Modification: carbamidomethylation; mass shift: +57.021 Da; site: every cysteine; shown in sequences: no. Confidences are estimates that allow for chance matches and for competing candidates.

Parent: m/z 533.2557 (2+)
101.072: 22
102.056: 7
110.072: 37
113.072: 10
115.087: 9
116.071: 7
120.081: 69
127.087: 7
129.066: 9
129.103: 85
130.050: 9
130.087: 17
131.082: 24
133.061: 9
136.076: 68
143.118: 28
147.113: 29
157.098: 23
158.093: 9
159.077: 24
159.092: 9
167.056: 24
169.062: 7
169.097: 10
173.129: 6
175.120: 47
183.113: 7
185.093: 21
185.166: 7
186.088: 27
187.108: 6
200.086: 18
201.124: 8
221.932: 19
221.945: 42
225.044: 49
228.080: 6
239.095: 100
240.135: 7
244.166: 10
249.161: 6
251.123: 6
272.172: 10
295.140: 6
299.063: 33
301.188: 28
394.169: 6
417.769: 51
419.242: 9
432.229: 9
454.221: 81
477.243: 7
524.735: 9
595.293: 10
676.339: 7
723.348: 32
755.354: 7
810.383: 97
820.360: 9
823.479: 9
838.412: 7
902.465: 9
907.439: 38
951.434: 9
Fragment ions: y1 = 147.113, y2 = 244.166, y3 = 301.188, y4 = 432.229, y5 = 595.293, y6 = 723.348, y7 = 810.383, y8 = 907.439, y8++ = 454.221, b2 = 159.077, y1-H2O = 129.103, y1-NH3 = 130.087, a2 = 131.082, Imm-Q = 101.072, Imm-Y = 136.076
First choice: ASPSQYMGPK
Conf.: 99%
Precursor error: +0.7 ppm; Explained intensity: 40%; Cleavages seen: 8 of 9; Precursor neutral mass: 1064.497 Da; Residues the ladder does not order: A1-S2

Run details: Sample species: Homo sapiens. Conditions of this sample: material: bladder tissue; method: LC-MS/MS, Q Exactive HF. Digestion of the proteins employed trypsin. Fragment ions were generated by HCD.